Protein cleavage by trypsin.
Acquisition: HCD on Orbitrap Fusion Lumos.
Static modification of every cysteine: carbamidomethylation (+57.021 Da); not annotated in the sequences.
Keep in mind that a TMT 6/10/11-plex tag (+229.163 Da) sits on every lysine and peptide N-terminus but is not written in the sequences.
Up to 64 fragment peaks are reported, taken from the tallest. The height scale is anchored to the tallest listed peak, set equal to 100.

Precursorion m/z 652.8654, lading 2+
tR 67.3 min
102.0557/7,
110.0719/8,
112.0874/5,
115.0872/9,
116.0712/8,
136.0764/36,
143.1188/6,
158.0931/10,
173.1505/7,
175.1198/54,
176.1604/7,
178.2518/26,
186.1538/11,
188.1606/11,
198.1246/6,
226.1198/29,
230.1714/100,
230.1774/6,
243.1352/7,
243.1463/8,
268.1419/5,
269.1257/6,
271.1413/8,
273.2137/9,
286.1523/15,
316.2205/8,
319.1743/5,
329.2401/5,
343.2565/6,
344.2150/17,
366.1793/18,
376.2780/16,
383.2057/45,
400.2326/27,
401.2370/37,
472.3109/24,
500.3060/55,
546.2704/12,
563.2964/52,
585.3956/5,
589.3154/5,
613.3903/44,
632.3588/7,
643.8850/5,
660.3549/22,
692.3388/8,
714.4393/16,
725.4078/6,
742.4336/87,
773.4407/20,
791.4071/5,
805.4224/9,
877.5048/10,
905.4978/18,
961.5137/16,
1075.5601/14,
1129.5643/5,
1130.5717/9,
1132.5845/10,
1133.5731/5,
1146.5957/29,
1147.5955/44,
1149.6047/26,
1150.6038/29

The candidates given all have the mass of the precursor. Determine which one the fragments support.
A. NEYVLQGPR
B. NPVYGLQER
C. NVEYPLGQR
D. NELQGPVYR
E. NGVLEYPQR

Choice E (NGVLEYPQR). Tally of matched b and y ions: 3 for A, 4 for B, 3 for C, 3 for D and 12 for E.

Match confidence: very strong
Marked peaks: {"imm. E": 102.0557, "imm. R-17": 112.0874, "imm. Y": 136.0764, "y1-17": 158.0931, "y1": 175.1198, "PQ-28 internal": 198.1246, "PQ internal": 226.1198, "whole tag": 230.1714, "LE internal": 243.1352, "y2-17": 286.1523, "a1": 316.2205, "b1": 344.2150, "y3-17": 383.2057, "y3": 400.2326, "b2": 401.2370, "a3": 472.3109, "b3": 500.3060, "y4-17": 546.2704, "y4": 563.2964, "a4": 585.3956, "b4": 613.3903, "y5": 692.3388, "a5": 714.4393, "b5-17": 725.4078, "b5": 742.4336, "y6": 805.4224, "a6": 877.5048, "b6": 905.4978, "y8": 961.5137}